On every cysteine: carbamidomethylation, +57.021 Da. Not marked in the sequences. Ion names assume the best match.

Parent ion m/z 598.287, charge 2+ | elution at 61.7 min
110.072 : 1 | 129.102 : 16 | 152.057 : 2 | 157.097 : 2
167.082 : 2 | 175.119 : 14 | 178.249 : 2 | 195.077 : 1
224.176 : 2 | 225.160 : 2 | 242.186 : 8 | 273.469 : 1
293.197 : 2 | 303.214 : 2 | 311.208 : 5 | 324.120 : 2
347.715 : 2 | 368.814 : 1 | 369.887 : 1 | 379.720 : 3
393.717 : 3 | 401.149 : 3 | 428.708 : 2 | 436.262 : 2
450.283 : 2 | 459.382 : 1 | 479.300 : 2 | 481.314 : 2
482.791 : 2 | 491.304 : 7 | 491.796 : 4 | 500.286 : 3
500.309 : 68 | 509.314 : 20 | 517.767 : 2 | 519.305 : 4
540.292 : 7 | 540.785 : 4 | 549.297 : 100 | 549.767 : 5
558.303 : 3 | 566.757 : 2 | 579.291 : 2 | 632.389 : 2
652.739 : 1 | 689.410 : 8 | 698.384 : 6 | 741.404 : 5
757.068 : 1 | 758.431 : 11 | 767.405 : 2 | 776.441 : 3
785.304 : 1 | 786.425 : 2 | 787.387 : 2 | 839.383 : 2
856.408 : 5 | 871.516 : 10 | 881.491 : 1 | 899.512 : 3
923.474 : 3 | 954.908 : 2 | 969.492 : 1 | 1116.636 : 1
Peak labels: 175.119 = y1 +R, 303.214 = y2 +K, 242.186 = b2 +KI, 579.291 = b5 +VAS(ph), 519.305 = y4-H3PO4, 856.408 = y7-H3PO4, 428.708 = y7-H3PO4(2+), 969.492 = y8-H3PO4, 224.176 = b2-H2O, 225.160 = b2-NH3, 481.314 = b5-H3PO4, 923.474 = b8-H3PO4, 549.297 = precursor-H3PO4(2+)
Suggested sequence: KIVAS(ph)FS(ph)KR
Estimated probability: 99%
Alternative assignments: n/a
Mods: phosphorylation on S5 and phosphorylation on S7
Theoretical neutral mass: 1194.5563 Da
Explained intensity: 37%
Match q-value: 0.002
Precursor neutral mass: 1194.559 Da
Order taken from the database: K1-I2, V3-S5, F6-S7

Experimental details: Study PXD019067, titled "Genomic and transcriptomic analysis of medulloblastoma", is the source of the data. Biological source: Mus musculus. The sample: material: cerebellar neural progenitor cells (primary culture); extract: phosphopeptides. The sample was digested using trypsin. Data were collected on LTQ Orbitrap Elite.